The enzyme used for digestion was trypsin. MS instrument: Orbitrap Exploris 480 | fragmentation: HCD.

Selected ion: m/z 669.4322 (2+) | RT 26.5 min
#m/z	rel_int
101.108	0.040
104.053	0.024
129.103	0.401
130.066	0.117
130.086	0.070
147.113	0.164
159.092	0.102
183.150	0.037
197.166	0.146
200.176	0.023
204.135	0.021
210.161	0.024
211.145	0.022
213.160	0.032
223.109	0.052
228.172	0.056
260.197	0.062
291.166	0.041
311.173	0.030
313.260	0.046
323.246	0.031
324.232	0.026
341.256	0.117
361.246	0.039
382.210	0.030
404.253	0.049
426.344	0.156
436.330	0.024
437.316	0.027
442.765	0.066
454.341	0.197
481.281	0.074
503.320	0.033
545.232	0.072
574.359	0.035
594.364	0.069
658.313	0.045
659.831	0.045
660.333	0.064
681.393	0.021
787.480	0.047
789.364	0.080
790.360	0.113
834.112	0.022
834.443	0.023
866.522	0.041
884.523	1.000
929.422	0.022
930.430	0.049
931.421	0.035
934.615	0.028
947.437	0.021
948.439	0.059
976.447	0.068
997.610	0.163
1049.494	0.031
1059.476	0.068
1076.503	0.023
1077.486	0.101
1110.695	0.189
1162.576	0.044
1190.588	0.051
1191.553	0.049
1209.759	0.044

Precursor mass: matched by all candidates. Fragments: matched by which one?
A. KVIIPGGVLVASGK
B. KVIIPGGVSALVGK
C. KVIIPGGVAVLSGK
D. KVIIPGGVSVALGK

Candidate C: KVIIPGGVAVLSGK. Compare the matched b and y ions: 13 for A, 12 for B, 15 for C and 12 for D.

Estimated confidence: 99%
Labelled peaks: 101.108 a1, 129.103 y1-H2O, 130.086 y1-NH3, 147.113 y1, 200.176 a2, 204.135 y2, 210.161 b2-H2O, 211.145 b2-NH3, 213.160 internal-VI, 228.172 b2, 291.166 y3, 311.173 internal-PGGV, 313.260 a3, 323.246 b3-H2O, 324.232 b3-NH3, 341.256 b3, 382.210 internal-PGGVA, 404.253 y4, 426.344 a4, 436.330 b4-H2O, 437.316 b4-NH3, 442.765 y10(2+), 454.341 b4, 481.281 internal-PGGVAV, 503.320 y5, 574.359 y6, 884.523 y10, 934.615 b10, 997.610 y11, 1110.695 y12, 1209.759 y13